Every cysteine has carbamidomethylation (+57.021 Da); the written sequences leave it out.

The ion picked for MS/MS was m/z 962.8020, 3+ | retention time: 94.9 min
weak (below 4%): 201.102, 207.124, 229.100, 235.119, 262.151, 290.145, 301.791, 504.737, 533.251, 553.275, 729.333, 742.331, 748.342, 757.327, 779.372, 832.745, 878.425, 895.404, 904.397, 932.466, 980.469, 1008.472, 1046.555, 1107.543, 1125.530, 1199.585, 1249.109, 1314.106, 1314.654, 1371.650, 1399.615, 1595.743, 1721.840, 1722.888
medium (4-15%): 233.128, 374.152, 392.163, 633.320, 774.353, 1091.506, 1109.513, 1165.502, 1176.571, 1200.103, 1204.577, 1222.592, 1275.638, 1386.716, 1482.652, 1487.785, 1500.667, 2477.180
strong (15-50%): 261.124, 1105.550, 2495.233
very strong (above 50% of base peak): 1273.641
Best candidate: YPMPPGNFFNPHTIPAPIFDITEDR - 0.99
Modifications: none | Calculated monoisotopic mass: 2885.3847 Da | Error: -0.2 ppm | Neutral mass: 2885.384 Da | Residues the ladder does not order: Y1-P2, P5-N7, F9-N10, P11-H12, P17-I18, I21-E23, D24-R25
Peaks accounted for: 201.102 = internal-PM-CO, 207.124 = internal-PH-CO, 229.100 = internal-PM, 233.128 = a2, 235.119 = internal-PH, 261.124 = b2, 290.145 = y2, 374.152 = b3-H2O, 392.163 = b3, 553.275 = y9(2+), 633.320 = y5, 729.333 = a7, 742.331 = b13-NH3(2+), 748.342 = y6, 757.327 = b7, 895.404 = y7, 904.397 = b8, 1105.550 = y9, 1165.502 = b10, 1176.571 = y10, 1199.585 = y21(2+), 1273.641 = y11, 1386.716 = y12, 1399.615 = b12, 1482.652 = b13-H2O, 1487.785 = y13, 1500.667 = b13, 1595.743 = b14-H2O, 2477.180 = y22-H2O, 2495.233 = y22

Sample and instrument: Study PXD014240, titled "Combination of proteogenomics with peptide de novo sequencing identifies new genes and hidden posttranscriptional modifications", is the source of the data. Sample origin: Sordaria macrospora. The sample: strain: R19027 (wild type); genotype: wild type; genome: PRJNA391581; material: mycelium; time: 7 days; medium: BMM liquid medium; method: trypsin digestion, pH 8. Protease: trypsin.